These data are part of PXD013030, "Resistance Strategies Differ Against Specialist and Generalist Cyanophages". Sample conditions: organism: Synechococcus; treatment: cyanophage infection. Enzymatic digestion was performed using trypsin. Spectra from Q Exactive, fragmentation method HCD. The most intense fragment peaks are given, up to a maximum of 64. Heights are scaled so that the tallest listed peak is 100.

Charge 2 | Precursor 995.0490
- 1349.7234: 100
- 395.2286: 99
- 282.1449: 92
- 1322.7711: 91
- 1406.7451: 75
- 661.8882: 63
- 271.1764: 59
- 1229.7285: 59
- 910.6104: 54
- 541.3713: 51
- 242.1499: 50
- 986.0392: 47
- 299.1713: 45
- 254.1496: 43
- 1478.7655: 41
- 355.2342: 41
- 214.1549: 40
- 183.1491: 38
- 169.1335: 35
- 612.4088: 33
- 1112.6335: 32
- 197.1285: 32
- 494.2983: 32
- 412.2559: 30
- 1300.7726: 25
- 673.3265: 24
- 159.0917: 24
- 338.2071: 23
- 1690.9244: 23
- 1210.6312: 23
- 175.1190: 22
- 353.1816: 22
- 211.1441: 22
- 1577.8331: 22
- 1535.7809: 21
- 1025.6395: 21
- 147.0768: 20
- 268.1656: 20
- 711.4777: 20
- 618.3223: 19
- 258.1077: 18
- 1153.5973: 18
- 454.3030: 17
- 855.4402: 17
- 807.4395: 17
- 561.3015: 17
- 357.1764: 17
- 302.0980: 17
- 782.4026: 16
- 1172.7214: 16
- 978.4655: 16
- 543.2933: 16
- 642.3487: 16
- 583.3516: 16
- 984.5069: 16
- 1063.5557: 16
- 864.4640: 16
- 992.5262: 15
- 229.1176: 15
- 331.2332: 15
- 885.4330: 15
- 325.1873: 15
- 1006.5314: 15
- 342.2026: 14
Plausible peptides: unknown